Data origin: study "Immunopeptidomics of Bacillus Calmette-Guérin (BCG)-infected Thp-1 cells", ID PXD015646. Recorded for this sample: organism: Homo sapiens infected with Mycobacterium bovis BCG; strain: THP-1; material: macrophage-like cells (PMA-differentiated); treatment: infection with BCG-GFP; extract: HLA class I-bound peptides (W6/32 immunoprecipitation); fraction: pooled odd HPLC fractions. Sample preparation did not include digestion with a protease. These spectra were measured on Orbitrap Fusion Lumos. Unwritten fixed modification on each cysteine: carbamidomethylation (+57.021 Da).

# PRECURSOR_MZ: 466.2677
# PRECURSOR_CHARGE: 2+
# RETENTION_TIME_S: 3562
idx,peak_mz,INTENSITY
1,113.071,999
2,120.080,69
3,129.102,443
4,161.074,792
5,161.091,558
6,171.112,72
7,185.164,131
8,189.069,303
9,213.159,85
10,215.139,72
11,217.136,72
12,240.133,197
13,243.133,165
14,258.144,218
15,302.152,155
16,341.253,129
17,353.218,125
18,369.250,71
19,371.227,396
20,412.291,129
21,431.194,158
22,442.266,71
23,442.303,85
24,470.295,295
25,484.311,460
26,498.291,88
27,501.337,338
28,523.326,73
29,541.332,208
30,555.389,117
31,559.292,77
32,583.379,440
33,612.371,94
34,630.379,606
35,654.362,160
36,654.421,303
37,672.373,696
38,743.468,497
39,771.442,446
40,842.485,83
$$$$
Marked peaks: a2 161.074 | y2 161.091 | internal VA 171.112 | internal LV-CO 185.164 | b2 189.069 | internal LV 213.159 | internal IE-CO 215.139 | internal EK-H2O 240.133 | internal IE 243.133 | internal EK 258.144 | b3 302.152 | internal KLV 341.253 | internal IEK-H2O 353.218 | internal IEK 371.227 | internal KLVA 412.291 | b4 431.194 | internal EKLV 470.295 | y5-NH3 484.311 | y5 501.337 | b5 559.292 | y6-H2O 612.371 | y6 630.379 | b6-H2O 654.362 | b6 672.373 | y7 743.468 | b7 771.442 | b8 842.485
Ranking:
1. GMIEKLVAA [99%]
PTMs: none | Monoisotopic mass: 930.5208 Da | Precursor error: +0.0 ppm | Explained intensity: 71% | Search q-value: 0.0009 | Measured neutral mass: 930.521 Da | Residues the ladder does not order: G1-M2